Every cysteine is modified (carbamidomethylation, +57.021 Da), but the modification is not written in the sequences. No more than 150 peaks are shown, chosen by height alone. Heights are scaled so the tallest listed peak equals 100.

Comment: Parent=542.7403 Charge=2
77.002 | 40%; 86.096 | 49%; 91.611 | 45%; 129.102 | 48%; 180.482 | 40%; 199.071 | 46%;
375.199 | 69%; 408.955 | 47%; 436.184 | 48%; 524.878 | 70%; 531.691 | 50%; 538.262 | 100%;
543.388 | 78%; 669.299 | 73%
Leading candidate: ESAQMYAER - fairly confident, 90%
Mods: none | Molecular formula: C44H69N13O17S | Error: +0.5 ppm | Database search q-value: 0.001 | Precursor neutral mass: 1083.466 Da
Fragment ions: {"199.071": "b2-H2O+", "375.199": "y3+", "538.262": "y4+", "669.299": "y5+"}

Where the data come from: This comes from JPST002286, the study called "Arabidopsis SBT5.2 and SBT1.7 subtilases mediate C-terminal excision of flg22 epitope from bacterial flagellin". Conditions of this sample: organism: Arabidopsis thaliana; strain: Columbia; material: native 2D gel piece of submerged culture medium; genotype: wild type; medium: B5 liquid medium with 1% sucrose; extract: in-gel Lys-C/trypsin digest. Proteins were digested with trypsin. Note that the data were acquired on Q Exactive with HCD fragmentation.